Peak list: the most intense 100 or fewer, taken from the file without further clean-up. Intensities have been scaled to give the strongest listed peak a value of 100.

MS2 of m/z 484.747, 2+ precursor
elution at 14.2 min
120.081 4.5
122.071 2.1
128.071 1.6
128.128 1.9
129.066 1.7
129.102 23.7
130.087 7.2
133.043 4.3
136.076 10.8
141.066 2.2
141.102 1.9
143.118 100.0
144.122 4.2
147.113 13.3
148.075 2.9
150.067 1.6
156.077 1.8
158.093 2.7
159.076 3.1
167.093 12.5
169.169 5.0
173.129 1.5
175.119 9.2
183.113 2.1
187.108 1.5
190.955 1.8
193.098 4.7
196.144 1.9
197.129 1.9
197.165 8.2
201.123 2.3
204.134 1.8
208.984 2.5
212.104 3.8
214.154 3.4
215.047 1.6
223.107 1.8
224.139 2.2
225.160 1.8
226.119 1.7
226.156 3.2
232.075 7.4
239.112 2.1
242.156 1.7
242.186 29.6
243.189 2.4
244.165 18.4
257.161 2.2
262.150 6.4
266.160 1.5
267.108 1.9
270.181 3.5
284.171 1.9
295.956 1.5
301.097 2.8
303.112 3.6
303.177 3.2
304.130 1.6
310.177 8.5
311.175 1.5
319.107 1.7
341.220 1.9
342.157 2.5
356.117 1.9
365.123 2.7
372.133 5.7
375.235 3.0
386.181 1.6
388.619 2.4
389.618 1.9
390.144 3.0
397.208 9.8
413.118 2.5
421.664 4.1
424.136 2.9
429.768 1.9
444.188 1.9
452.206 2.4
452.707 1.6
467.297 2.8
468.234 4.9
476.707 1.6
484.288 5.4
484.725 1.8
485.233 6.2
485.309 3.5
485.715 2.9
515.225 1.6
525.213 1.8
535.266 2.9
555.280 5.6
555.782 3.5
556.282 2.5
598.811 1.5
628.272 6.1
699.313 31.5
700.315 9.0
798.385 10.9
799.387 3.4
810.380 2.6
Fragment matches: 147.11 is y1; 310.18 is y2; 397.21 is y3; 628.27 is y5; 699.31 is y6; 798.39 is y7; 270.18 is b2; 341.22 is b3; 129.10 is y1-H2O; 130.09 is y1-NH3; 143.12 is a1; 242.19 is a2; 141.07 is internal AS-H2O; 159.08 is internal AS; 232.08 is internal AC(+57.02); 301.10 is internal C(+57.02)AS-H2O; 303.11 is internal AC(+57.02)A; 319.11 is internal C(+57.02)AS; 390.14 is internal AC(+57.02)AS; 133.04 is immonium C(cam); 136.08 is immonium Y; 144.12 is a1 M+1; 243.19 is a2 M+1; 700.32 is y6 M+1; 799.39 is y7 M+1
ID: (+57.02)-IVAC(+57.02)ASYK, 90%
Formula: C42H69N11O13S | Explained intensity: 57% | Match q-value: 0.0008

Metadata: Protease: trypsin. Acquisition: HCD on Q Exactive HF.